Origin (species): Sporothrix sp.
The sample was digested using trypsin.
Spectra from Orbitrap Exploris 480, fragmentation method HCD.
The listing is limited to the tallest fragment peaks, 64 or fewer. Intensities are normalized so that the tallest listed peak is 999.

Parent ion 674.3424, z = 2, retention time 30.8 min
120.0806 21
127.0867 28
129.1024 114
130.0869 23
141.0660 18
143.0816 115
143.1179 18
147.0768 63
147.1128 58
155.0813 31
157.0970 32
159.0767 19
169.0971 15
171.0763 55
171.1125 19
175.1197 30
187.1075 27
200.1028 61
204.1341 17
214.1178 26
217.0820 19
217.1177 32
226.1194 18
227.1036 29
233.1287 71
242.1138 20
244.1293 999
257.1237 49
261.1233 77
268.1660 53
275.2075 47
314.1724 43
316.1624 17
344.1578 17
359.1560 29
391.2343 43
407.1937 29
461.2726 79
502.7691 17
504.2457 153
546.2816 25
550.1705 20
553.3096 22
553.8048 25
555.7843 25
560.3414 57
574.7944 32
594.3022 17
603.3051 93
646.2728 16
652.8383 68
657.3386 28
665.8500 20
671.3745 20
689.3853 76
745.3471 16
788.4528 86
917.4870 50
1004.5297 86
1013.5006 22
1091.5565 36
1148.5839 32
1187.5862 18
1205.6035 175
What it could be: {"(+43.01)-VGGSSEVEVGEKK": "80%", "something unlisted": "20%"}
Neutral mass: 1346.670 Da
Fragment matches: {"y12": 1205.6035, "b1": 143.0816, "y1-H2O": 129.1024, "y12(2+)": 603.3051, "y7": 788.4528, "y9": 1004.5297, "y4": 461.2726, "y6": 689.3853, "b2": 200.1028, "y1": 147.1128, "y5": 560.3414, "y8": 917.4870, "b3": 257.1237, "y2": 275.2075, "y10": 1091.5565, "y11(2+)": 574.7944, "y11": 1148.5839, "y10(2+)": 546.2816, "y1-NH3": 130.0869, "y6-H2O": 671.3745, "y12-H2O": 1187.5862, "b4": 344.1578, "a4": 316.1624, "y12-H2O(2+)": 594.3022, "y9(2+)": 502.7691}